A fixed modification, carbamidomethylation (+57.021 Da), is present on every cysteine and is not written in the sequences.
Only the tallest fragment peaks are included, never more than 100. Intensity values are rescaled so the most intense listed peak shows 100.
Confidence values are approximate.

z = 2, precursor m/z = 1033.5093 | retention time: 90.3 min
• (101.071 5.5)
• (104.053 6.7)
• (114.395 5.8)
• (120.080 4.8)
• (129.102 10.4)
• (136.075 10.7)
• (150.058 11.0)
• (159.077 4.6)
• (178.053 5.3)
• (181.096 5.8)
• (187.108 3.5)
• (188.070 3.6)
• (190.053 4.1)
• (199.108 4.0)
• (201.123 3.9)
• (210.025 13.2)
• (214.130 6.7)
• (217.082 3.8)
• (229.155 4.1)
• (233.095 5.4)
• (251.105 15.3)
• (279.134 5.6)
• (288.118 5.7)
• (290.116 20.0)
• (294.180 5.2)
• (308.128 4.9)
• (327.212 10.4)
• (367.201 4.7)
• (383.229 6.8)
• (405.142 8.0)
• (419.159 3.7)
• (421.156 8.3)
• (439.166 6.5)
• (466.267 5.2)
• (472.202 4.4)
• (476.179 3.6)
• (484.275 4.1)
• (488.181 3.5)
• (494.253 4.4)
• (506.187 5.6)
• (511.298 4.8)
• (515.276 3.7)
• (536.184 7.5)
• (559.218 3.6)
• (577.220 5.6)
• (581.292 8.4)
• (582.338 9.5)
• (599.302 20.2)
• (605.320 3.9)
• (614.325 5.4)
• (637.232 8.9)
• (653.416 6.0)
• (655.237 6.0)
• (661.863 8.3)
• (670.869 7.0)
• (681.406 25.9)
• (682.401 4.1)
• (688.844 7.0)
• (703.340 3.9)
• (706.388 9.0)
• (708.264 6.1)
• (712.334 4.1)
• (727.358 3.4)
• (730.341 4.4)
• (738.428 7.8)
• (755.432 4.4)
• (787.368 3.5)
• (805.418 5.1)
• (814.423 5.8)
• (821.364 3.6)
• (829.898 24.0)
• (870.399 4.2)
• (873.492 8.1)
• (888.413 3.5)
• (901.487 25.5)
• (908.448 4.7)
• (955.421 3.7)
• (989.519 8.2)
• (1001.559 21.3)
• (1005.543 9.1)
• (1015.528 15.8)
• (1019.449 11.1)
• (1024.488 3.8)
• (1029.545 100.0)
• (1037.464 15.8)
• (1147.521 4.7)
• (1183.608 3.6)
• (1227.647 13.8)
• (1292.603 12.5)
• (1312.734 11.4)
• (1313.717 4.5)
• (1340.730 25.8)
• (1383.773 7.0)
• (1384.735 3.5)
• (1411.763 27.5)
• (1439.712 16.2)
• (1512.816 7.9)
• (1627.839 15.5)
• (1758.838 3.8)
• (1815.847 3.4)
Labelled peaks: 150.058 -> y1, 251.105 -> y2, 308.128 -> y3, 439.166 -> y4, 655.237 -> y6, 1037.464 -> y10, 214.130 -> b2, 327.212 -> b3, 511.298 -> b5, 582.338 -> b6, 681.406 -> b7, 738.428 -> b8, 901.487 -> b9, 1029.545 -> b10, 515.276 -> b10++, 1227.647 -> b12, 614.325 -> b12++, 1340.730 -> b13, 670.869 -> b13++, 1411.763 -> b14, 706.388 -> b14++, 1512.816 -> b15, 1627.839 -> b16, 814.423 -> b16++, 908.448 -> b18++, 233.095 -> y2-H2O, 290.116 -> y3-H2O, 421.156 -> y4-H2O, 536.184 -> y5-H2O, 637.232 -> y6-H2O, 708.264 -> y7-H2O, 1019.449 -> y10-H2O, 1147.521 -> y11-H2O, 605.320 -> b12-H2O++, 661.863 -> b13-H2O++, 805.418 -> b16-H2O++, 873.492 -> a9, 1312.734 -> a13, 1383.773 -> a14, 1024.488 -> precursor-H2O++, 159.077 -> int SA, 181.096 -> int PT-H2O, 199.108 -> int PT, 217.082 -> int TD, 288.118 -> int ATD, 383.229 -> int PTLA, 405.142 -> int TDMG, 419.159 -> int ATDM, 484.275 -> int PTLAT, 599.302 -> int PTLATD, 101.071 -> imm(Q), 104.053 -> imm(M), 136.075 -> imm(Y)
Matches:
1) GRIPSAVGYQPTLATDMGTM | 0.99
Molecular formula: C88H144N24O29S2 | Monoisotopic mass: 2064.9972 Da | Explained intensity: 66% | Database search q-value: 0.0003 | Protein: ATP synthase F(1) complex subunit beta, mitochondrial (ATP5F1B, P06576) | Location: 323-342 | Precursor neutral mass: 2065.004 Da | Specificity: one end was not made by the enzyme | Order taken from the database: G1-R2, P4-S5, P11-T12

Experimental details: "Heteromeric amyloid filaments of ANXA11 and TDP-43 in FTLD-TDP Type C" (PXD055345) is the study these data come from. Sample: Homo sapiens. Sarkosyl-insoluble filaments were extracted from cortex of individuals with FTLD-TDP Type C and analysed by chymotryptic peptide mass spectrometry. The aim was to identify the proteins that make up the filaments, including ANXA11 together with TDP-43. Runs are STAGE-tip peptide fractions from two individuals. Experimental condition: material: prefrontal cortex, sarkosyl-insoluble filament extract; clinical group: FTLD-TDP type C; extract: sarkosyl-insoluble, chymotrypsin digest; fraction: 1. Proteins were proteolysed with chymotrypsin. Acquisition details: instrument Q Exactive Plus, fragmentation HCD.